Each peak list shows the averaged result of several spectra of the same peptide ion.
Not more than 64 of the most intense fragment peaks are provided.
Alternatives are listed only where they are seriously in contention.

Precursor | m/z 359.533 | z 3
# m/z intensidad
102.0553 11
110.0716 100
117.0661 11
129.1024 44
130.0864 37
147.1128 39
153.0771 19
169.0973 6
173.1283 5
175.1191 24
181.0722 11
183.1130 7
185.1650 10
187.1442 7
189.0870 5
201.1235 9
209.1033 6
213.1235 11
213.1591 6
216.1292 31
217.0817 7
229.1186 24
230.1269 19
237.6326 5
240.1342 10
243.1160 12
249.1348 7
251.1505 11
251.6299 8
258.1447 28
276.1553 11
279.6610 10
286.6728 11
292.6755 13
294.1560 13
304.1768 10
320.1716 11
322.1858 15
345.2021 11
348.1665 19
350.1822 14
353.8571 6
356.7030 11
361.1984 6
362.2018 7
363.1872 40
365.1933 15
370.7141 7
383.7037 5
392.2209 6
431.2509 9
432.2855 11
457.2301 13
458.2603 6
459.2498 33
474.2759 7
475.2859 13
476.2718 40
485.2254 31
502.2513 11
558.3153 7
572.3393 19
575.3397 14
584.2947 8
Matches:
#1 [Carbamyl]-HLAHVLSEK: 99%
Modified residues: carbamylation on the N-terminus | Monoisotopic mass: 1075.5774 Da | Intensity explained: 62% | Bonds covered: 8 of 8
Peak labels:
m/z 102.0553: E immonium
m/z 110.0716: H immonium
m/z 129.1024: y1-H2O
m/z 130.0864: y1-NH3
m/z 147.1128: y1
m/z 153.0771: a1
m/z 173.1283: LS-CO internal
m/z 181.0722: b1
m/z 183.1130: LS-H2O internal
m/z 185.1650: VL-CO internal
m/z 189.0870: SE-CO internal
m/z 201.1235: LS internal
m/z 209.1033: AH internal
m/z 213.1591: VL internal
m/z 217.0817: SE internal
m/z 230.1269: y4-NH3(2+)
m/z 251.6299: b4(2+)
m/z 258.1447: y2-H2O
m/z 276.1553: y2
m/z 279.6610: y5-NH3(2+)
m/z 294.1560: b2
m/z 322.1858: LAH internal
m/z 353.8571: precursor-NH3(3+)
m/z 356.7030: y6(2+)
m/z 363.1872: y3
m/z 365.1933: b3
m/z 383.7037: y7-NH3(2+)
m/z 392.2209: y7(2+)
m/z 458.2603: y4-H2O
m/z 459.2498: y4-NH3
m/z 476.2718: y4
m/z 502.2513: b4
m/z 558.3153: y5-NH3
m/z 575.3397: y5

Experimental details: Source organism: Escherichia coli. Fragment ions were generated by HCD.